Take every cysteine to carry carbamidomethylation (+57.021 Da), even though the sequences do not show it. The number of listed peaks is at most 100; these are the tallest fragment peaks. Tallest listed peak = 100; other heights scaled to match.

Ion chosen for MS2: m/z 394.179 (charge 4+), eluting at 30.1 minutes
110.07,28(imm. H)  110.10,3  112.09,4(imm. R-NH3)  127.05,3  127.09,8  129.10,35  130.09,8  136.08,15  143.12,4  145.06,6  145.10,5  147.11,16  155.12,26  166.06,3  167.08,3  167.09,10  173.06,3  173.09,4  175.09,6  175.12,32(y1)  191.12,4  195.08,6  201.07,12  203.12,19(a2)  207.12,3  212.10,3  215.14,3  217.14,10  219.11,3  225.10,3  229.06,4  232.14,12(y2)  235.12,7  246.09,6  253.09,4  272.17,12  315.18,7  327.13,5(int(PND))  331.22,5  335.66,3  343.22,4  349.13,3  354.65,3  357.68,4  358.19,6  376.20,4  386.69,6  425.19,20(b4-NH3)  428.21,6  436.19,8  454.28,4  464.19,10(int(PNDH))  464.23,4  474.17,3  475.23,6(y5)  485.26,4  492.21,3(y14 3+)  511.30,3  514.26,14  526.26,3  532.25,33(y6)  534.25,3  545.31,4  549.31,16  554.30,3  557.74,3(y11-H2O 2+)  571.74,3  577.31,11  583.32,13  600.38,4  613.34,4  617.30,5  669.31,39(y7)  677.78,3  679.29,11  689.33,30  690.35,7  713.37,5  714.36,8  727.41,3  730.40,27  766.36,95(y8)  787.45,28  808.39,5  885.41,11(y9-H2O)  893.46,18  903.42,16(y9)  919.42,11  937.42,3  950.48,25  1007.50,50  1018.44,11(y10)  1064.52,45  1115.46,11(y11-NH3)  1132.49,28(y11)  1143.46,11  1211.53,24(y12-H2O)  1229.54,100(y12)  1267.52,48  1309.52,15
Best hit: VMNPNDHPHGGGEGR [0.99]
Modified residues: none
Chemical formula: C63H96N24O22S
Calculated mass: 1572.6852 Da
Explained intensity: 40%
Peptide ends: one end was not made by the enzyme
Residues whose order the peaks leave open: M2-N3, G11-E13

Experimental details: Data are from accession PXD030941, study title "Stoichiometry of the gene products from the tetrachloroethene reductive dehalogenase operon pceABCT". For digestion, trypsin was used. Measurements were performed with Orbitrap Exploris 480 as the instrument.